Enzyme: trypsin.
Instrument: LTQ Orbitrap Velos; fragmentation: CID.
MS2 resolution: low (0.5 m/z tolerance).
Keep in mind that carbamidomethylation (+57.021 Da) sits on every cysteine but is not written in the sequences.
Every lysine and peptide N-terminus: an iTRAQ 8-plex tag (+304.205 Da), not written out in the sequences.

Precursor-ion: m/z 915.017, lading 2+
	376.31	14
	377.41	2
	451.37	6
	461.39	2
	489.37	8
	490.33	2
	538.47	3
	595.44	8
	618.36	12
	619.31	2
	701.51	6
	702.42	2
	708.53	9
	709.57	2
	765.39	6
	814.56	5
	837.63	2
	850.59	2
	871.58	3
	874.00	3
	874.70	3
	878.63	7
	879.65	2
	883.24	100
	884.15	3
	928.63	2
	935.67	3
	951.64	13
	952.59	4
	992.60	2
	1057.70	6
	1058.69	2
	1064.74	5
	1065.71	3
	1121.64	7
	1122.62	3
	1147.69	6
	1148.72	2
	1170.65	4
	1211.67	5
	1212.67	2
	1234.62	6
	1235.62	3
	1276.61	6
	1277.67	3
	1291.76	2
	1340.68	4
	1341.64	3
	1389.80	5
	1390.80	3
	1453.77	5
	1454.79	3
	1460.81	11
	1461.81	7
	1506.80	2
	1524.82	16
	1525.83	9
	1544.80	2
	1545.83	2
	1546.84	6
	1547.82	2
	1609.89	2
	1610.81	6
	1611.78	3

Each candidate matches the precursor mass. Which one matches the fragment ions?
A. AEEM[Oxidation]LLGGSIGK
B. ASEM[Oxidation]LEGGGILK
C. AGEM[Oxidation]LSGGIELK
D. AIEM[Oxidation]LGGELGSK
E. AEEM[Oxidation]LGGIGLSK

D fits best.

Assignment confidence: 0.99
Identified fragments: y1 at 451.37 | y2 at 538.47 | y3 at 595.44 | y4 at 708.53 | y5 at 837.63 | y7 at 951.64 | y8 at 1064.74 | y9 at 1211.67 | y10 at 1340.68 | y11 at 1453.77 | b1 at 376.31 | b2 at 489.37 | b3 at 618.36 | b4 at 765.39 | b5 at 878.63 | b6 at 935.67 | b7 at 992.60 | b8 at 1121.64 | b9 at 1234.62 | b10 at 1291.76 | a2 at 461.39 | b1 M+1 at 377.41 | b2 M+1 at 490.33 | b3 M+1 at 619.31 | y4 M+1 at 709.57 | b5 M+1 at 879.65 | y7 M+1 at 952.59 | y8 M+1 at 1065.71 | b8 M+1 at 1122.62 | y9 M+1 at 1212.67 | b9 M+1 at 1235.62 | y10 M+1 at 1341.64 | y11 M+1 at 1454.79